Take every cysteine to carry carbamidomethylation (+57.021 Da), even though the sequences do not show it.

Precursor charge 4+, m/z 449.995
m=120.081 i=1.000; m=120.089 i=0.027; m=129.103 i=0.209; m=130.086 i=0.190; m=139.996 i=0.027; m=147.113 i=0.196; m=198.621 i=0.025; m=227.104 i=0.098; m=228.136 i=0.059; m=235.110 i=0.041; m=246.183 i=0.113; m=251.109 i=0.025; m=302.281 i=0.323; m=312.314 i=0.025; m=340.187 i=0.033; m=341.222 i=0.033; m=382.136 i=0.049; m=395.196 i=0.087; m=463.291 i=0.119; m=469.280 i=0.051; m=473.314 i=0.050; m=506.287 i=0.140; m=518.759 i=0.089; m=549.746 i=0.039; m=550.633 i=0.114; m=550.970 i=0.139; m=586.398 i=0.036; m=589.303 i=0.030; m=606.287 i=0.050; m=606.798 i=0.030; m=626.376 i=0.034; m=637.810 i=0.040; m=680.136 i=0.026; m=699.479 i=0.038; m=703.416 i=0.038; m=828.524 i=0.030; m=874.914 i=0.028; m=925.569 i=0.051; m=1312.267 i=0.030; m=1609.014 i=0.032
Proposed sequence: FDEHQSKPEILNLVK
ID confidence: 0.99
Mods: none
Calculated mass: 1795.9468 Da
Bonds covered: 9 of 14
Protein: Collagen alpha-3(VI) chain (COL6A3, P12111)
Position in protein: 890-904
Organism: Homo sapiens
Order not shown by the fragments: D2-E3, H4-K7, N12-L13
Annotation:
imm(F)	120.08
y1-18	129.10
y1-17	130.09
y1	147.11
internal PE	227.10
internal LN	228.14
a2	235.11
y2	246.18
internal PEI	340.19
internal ILN	341.22
internal DEH	382.14
y8^2+	463.29
y12^3+	469.28
y4	473.31
b9^2+	549.75
y14^3+	550.63
y14^3+ iso1	550.97
y5	586.40
b10^2+	606.29
y11-17^2+	626.38
y6	699.48
y12^2+	703.42
y7	828.52
y8	925.57

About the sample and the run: The sample originates from Homo sapiens. Sample conditions: material: sural nerve. Proteins were cut into peptides with trypsin. The instrument in this experiment was Q Exactive HF; ions were fragmented by HCD.